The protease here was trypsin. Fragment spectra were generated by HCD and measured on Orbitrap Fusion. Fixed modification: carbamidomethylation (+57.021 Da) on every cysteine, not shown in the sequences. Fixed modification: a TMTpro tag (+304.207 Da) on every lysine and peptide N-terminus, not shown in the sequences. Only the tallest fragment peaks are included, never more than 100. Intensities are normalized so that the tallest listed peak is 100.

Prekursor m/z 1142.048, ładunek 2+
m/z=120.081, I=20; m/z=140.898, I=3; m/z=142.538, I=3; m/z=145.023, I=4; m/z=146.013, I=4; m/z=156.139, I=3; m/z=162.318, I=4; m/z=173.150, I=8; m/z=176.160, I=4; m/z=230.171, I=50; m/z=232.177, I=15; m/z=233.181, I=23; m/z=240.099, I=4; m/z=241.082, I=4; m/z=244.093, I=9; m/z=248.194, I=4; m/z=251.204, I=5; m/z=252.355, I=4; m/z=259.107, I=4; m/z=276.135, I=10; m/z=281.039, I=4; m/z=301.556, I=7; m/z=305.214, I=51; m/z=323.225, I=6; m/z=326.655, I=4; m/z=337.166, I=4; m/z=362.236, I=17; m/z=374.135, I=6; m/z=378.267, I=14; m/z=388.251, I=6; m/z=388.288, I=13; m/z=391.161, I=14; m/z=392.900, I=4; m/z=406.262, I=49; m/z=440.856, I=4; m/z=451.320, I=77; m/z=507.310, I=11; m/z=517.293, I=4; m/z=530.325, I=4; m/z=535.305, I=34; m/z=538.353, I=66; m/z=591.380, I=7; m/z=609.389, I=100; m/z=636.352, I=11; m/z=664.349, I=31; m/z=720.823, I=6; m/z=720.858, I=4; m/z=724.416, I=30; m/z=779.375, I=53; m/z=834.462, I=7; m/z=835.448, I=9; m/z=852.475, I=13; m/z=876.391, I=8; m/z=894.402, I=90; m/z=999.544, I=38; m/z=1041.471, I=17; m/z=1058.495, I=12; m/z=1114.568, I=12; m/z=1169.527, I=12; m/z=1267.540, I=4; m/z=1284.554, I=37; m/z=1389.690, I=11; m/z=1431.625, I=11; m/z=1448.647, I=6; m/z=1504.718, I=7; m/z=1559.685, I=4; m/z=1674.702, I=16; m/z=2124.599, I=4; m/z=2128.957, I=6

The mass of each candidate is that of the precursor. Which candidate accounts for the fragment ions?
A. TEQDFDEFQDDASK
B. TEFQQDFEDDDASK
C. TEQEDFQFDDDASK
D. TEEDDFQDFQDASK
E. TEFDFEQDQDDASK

D

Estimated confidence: 0.99
Annotated peaks: 120.08 F immonium, 244.09 internal QD, 276.14 internal FQ, 305.21 whole tag, 378.27 a1, 391.16 internal DFQ, 406.26 b1, 451.32 y1, 507.31 a2, 517.29 b2-H2O, 535.31 b2, 538.35 y2, 591.38 y3-H2O, 609.39 y3, 636.35 a3, 664.35 b3, 724.42 y4, 779.38 b4, 834.46 y5-H2O, 835.45 y5-NH3, 852.48 y5, 876.39 b5-H2O, 894.40 b5, 999.54 y6, 1041.47 b6, 1114.57 y7, 1169.53 b7, 1267.54 b8-NH3, 1284.55 b8, 1389.69 y9, 1431.63 b9, 1504.72 y10, 1559.69 b10, 1674.70 b11